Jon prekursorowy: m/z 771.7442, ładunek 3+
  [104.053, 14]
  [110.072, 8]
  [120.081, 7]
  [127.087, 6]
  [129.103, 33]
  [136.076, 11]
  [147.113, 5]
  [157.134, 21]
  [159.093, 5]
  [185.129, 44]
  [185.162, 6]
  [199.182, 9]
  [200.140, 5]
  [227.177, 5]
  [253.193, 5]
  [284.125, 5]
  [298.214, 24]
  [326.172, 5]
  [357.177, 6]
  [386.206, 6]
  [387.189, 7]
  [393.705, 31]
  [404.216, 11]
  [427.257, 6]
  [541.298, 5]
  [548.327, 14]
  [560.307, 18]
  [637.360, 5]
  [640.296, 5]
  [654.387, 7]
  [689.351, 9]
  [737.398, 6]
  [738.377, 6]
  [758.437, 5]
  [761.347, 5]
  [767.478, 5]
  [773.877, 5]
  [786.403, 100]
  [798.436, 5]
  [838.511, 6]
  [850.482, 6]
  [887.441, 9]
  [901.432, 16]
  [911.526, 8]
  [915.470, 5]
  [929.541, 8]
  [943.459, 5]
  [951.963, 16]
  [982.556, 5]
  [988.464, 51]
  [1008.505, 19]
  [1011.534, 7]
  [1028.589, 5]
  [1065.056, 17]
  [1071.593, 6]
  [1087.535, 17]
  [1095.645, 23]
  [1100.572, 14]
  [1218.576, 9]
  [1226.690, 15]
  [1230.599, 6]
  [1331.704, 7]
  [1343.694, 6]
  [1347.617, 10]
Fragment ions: 147.113 y1, 404.216 y3, 560.307 y5, 689.351 y6, 786.403 y7, 393.705 y7^2+, 901.432 y8, 988.464 y9, 1087.535 y10, 1218.576 y11, 1347.617 y12, 773.877 y14^2+, 887.441 y16^2+, 951.963 y17^2+, 1008.505 y18^2+, 1065.056 y19^2+, 1100.572 y20^2+, 185.129 b2, 298.214 b3, 654.387 b6, 767.478 b7, 838.511 b8, 1095.645 b10, 548.327 b10^2+, 1226.690 b11, 129.103 y1-H2O, 386.206 y3-H2O, 387.189 y3-NH3, 943.459 y17-NH3^2+, 637.360 b6-NH3, 157.134 a2, 199.182 int LL-CO, 200.140 int AK, 227.177 int LL, 284.125 int PEG, 357.177 int LEN, 427.257 int ALLE, 640.296 int PEGVQE, 104.053 immonium M
First choice: IALLENLAKEMVSDPEGVQEK (99%)
Modified residues: none
Chemical formula: C100H169N25O35S
Share of listed intensity explained: 80%
Backbone bonds with an ion: 18 of 20
Source protein: Glycolate oxidase iron-sulfur subunit (DVU_3028, Q726S8)
Protein's organism: Nitratidesulfovibrio vulgaris
Stretches of unproven order: G17-V18, Q19-E20

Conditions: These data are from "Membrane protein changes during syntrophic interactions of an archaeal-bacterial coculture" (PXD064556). Species in the dataset: Nitratidesulfovibrio vulgaris str. Hildenborough and Methanococcus maripaludis S2. Sample details: material: whole cells; medium: CCMA medium, anaerobic, 37 °C; time: stationary phase. Digested with trypsin. The mass spectrometer used was Orbitrap Exploris 480, with HCD as the fragmentation method.